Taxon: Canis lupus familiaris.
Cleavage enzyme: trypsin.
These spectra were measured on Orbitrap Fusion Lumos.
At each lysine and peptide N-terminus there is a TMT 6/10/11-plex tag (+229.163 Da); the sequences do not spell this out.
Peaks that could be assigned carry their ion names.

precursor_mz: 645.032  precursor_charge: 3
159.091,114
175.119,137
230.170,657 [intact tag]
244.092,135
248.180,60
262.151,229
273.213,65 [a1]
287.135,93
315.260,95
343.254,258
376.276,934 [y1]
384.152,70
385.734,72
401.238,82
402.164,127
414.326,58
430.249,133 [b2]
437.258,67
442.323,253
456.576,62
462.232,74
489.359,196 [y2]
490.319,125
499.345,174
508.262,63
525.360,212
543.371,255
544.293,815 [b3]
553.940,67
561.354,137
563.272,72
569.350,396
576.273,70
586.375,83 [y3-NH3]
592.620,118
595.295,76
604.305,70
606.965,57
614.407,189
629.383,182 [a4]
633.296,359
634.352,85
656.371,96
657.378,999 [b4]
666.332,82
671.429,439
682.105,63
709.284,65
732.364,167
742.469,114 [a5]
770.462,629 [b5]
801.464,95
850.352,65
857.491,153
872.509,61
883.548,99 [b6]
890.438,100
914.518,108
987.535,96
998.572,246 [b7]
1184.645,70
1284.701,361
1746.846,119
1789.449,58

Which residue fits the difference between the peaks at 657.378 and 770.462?
gap=113.084; residue=leucine or isoleucine (L/I); residue mass=113.084

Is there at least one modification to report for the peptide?
None.

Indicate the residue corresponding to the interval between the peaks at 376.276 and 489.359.
They sit 113.083 apart, and that matches leucine or isoleucine (L/I) (residue mass 113.084).

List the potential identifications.
AENLLLDSNMNIK - 0.99

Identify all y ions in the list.
y1 and y2.